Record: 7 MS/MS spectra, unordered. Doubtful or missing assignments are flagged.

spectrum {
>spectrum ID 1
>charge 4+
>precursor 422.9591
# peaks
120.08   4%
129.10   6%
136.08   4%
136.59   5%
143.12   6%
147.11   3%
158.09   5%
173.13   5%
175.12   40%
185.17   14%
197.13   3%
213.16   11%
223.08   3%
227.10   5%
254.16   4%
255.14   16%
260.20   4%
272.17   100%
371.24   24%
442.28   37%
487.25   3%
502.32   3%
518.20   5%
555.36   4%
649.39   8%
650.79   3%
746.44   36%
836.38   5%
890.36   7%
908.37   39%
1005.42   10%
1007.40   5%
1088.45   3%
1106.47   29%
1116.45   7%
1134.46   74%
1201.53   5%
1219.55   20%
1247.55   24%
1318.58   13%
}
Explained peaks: y2^2 136.59, y1-NH3 158.09, y1 175.12, a2 185.17, VP internal 197.13, b2 213.16, PE internal 227.10, y2-H2O 254.16, y2-NH3 255.14, y2 272.17, y3 371.24, y4 442.28, y5 555.36, b9-H2O 890.36, b9 908.37, b10 1005.42, a11 1106.47, b11-H2O 1116.45, b11 1134.46, a12 1219.55, b12 1247.55, b13 1318.58
Proposed sequence: VLVDGPSSDPELAVPR with a calcium ion in place of two protons (+37.947 Da) (unlocalised) (prob. 90%)
From protein: Large ribosomal subunit protein eL14 domain-containing protein (BJF96_g8771, A0A2J8E1S0); Taxon: Verticillium dahliae

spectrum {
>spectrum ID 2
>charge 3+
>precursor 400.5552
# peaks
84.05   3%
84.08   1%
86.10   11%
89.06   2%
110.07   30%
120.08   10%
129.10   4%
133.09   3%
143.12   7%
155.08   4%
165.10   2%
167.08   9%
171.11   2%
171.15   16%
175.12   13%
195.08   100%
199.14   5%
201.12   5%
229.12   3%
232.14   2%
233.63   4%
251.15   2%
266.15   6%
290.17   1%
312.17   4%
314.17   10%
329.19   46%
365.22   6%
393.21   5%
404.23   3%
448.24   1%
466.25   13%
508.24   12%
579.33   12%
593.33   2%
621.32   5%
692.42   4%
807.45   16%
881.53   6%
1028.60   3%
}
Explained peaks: imm. Q-NH3 84.05, imm. L/I 86.10, imm. H 110.07, imm. F 120.08, y3^2 165.10, y1 175.12, b2 201.12, y2 232.14, y4^2 233.63, y5^2 290.17, y3-NH3 312.17, y3 329.19, y4-H2O 448.24, y4 466.25, y5 579.33
Proposed sequence: SLFAAQLHPGR with an M+3 precursor (prob. 50%) / SLFAAQ(+0.98)LHPGR with an M+2 precursor (prob. 40%)
Either deamidation, or the instrument picked a heavier isotope.
From protein: Uncharacterized protein (BJF96_g8605, A0A2J8ENX1); Taxon: Verticillium dahliae

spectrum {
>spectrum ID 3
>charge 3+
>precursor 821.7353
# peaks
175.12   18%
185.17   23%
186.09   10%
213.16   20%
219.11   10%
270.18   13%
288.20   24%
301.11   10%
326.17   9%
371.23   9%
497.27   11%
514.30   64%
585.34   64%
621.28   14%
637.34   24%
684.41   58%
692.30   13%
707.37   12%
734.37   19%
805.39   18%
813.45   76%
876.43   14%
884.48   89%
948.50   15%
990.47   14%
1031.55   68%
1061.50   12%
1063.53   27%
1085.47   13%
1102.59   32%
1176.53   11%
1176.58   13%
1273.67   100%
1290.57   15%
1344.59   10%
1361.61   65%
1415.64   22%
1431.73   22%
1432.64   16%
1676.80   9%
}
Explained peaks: y1 175.12, AN internal 186.09, AF internal 219.11, y2 288.20, NAD internal 301.11, y4-NH3 497.27, y4 514.30, y5 585.34, y6 684.41, b5 692.30, b6 805.39, y7 813.45, b7 876.43, y8 884.48, b8 990.47, y9 1031.55, b9 1061.50, y10 1102.59, b10 1176.53, b11 1290.57, b12-NH3 1344.59, b12 1361.61, b13 1432.64
Proposed sequence: LYHDYLANADNAAFAEVAPELR (prob. 99%)
Chemical formula: C111H163N29O35; Monoisotopic mass: 2462.1866 Da; Error: -1.0 ppm; Bond coverage: 16 of 21; Cleavage: one end was not made by the enzyme

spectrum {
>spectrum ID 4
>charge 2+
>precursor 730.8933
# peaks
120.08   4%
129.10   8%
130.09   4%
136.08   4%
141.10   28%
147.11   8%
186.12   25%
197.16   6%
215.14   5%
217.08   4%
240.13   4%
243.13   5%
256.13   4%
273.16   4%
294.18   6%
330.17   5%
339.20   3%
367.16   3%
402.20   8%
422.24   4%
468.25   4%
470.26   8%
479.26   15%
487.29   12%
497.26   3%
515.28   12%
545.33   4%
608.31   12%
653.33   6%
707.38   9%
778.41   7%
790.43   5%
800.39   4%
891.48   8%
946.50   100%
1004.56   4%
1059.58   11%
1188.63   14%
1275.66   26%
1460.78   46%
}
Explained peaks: imm. F 120.08, y1-H2O 129.10, y1-NH3 130.09, y1 147.11, b1 186.12, EI-CO internal 215.14, SE internal 217.08, PAA internal 240.13, EI internal 243.13, b2-NH3 256.13, b2 273.16, y2 294.18, SEI internal 330.17, PAAV internal 339.20, b3 402.20, y4 422.24, PAAVE internal 468.25, y5 479.26, a4 487.29, b4 515.28, y6 608.31, y7 707.38, y8 778.41, y10 946.50, y11 1059.58, y12 1188.63, y13 1275.66, p 1460.78
Proposed sequence: (+57.02)-KSEIPAAVEGGAFK (prob. 85%) / K(+57.02)SEIPAAVEGGAFK (prob. 5%)
The site of the modification is ambiguous.
Chemical formula: C65H105N17O21; Monoisotopic mass: 1459.7671 Da; Error: +3.4 ppm; Bond coverage: 11 of 13; From protein: 60S ribosomal protein L13 (BJF96_g9689, A0A2J8E699); Taxon: Verticillium dahliae

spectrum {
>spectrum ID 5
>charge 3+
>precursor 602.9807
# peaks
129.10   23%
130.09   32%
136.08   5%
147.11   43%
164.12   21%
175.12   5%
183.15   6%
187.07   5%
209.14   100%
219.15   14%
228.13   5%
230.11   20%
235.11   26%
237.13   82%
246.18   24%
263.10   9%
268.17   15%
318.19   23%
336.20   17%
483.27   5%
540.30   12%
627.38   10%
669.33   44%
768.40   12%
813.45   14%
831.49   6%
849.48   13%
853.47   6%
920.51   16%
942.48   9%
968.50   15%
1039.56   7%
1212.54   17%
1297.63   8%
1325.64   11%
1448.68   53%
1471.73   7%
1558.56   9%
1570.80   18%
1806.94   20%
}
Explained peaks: y1-H2O 129.10, y1-NH3 130.09, y1 147.11, GE internal 187.07, a2 209.14, LN internal 228.13, b2 237.13, y2 246.18, b3-H2O 318.19, b3 336.20, b4 483.27, b5 540.30, b6 669.33, b7 768.40, y8 831.49, y9 968.50, b14 1448.68, y14 1471.73, y15 1570.80, p 1806.94
Proposed sequence: HVVFGEVADASSLNIVK, carrying a sodium ion in place of a proton (+21.982 Da) at an undetermined site (prob. 90%)
From protein: Peptidyl-prolyl cis-trans isomerase (BJF96_g9547, A0A2J8BQY5); Taxon: Verticillium dahliae

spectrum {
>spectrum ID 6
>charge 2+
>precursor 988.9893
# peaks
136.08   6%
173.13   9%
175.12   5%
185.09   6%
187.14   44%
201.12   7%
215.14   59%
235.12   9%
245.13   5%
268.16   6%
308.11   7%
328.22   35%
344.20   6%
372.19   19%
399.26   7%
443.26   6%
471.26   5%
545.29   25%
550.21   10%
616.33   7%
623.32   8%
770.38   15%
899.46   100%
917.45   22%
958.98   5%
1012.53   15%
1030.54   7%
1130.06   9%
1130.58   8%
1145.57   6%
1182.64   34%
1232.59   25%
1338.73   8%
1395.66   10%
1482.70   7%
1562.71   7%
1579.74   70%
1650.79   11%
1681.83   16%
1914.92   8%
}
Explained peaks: y1 175.12, b2 308.11, y4 545.29, y5 616.33, y7 899.46, y8 1012.53, y10 1182.64, y12 1338.73
Proposed sequence: FC(+57.02)NDTGVGLIPWAPLC(+57.02)R with an M+1 precursor (prob. 85%) / other (prob. 15%)
Chemical formula: C88H134N24O24S2; Monoisotopic mass: 1974.9444 Da; Bond coverage: 8 of 16

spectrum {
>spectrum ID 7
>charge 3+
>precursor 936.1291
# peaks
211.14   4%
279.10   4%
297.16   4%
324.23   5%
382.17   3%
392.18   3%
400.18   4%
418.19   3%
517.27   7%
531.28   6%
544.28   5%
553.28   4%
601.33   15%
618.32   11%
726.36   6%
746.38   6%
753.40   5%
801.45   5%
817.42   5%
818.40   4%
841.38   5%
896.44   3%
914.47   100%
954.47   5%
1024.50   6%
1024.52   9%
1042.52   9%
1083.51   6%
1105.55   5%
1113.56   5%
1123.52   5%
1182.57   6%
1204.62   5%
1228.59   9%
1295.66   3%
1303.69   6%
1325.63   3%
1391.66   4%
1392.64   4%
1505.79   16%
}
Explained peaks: YD internal 279.10, AQP internal 297.16, LYD internal 392.18, b5-H2O 400.18, b5 418.19, y5 517.27, b6 531.28, y6 618.32, y7 746.38, y8 817.42, y9-H2O 896.44, y9 914.47, y18^2 1024.50, y10-H2O 1024.52, y10 1042.52, y11 1113.56, y12 1228.59, y13 1391.66
Proposed sequence: TSASAILNWDLELYDAQPAQTGGLDR with an M+1 precursor (prob. 90%)
Chemical formula: C122H189N33O43; Monoisotopic mass: 2804.3617 Da; Bond coverage: 12 of 25

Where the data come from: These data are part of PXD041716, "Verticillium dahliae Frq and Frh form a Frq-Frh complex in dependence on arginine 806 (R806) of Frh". This sample is of Verticillium dahliae JR2 origin. Proteins were proteolysed with trypsin. The peptides were measured on Q Exactive HF. Fragments with a clear isotope pattern were recalculated as singly charged ions.